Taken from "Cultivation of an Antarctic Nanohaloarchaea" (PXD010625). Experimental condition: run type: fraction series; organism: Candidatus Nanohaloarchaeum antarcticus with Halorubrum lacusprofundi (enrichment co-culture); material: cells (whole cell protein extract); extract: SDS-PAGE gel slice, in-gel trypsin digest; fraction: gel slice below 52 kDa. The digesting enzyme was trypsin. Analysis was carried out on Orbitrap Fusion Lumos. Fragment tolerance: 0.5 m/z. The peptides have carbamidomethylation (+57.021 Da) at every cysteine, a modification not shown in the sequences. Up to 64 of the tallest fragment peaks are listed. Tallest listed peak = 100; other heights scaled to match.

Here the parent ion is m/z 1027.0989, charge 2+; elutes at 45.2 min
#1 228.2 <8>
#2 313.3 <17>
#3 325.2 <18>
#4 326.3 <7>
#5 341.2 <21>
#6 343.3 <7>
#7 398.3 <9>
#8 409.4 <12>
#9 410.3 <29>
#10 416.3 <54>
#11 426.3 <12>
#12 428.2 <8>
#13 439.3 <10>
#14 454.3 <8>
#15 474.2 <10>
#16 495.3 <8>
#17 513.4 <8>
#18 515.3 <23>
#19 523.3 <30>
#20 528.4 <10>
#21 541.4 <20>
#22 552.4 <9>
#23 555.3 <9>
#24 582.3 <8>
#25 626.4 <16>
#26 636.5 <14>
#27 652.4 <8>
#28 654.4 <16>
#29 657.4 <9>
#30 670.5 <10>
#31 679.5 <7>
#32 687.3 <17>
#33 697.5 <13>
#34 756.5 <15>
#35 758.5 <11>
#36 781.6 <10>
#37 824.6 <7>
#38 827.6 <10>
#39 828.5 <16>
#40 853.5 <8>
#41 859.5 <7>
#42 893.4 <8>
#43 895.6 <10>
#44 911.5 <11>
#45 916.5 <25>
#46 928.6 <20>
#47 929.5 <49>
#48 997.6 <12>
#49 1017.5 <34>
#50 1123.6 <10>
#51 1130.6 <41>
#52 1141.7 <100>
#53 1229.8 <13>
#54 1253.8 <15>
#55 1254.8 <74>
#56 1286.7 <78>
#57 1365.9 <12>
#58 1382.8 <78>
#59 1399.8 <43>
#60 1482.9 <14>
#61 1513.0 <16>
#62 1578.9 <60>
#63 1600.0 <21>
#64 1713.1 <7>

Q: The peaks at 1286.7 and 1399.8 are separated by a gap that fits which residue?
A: That is a gap of 113.1, so it matches leucine or isoleucine (L/I) (residue mass 113.1).

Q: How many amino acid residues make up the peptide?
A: 22 residues in total.

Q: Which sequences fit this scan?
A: IGGIISLIGVLTGTAGDVPTAK
Confidence in the match: 99%
Alternative assignments: n/a

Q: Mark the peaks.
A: 1286.7 is y14, 416.3 is y4, 1399.8 is y15, 1130.6 is y12, 1017.5 is y11, 523.3 is b6-H2O, 916.5 is y10, 515.3 is y5, 1600.0 is y17, 341.2 is b4, 541.4 is b6, 313.3 is a4, 687.3 is y7, 654.4 is b7, 1513.0 is y16, 626.4 is a7, 636.5 is b7-H2O, 1229.8 is y13, 426.3 is a5, 758.5 is y8, 895.6 is a10, 398.3 is y4-H2O, 228.2 is b3, 454.3 is b5, 513.4 is a6, 859.5 is y9, 824.6 is b9, 1713.1 is y18

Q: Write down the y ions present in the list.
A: y4, y5, y7, y8, y9, y10, y11, y12, y13, y14, y15, y16, y17 and y18.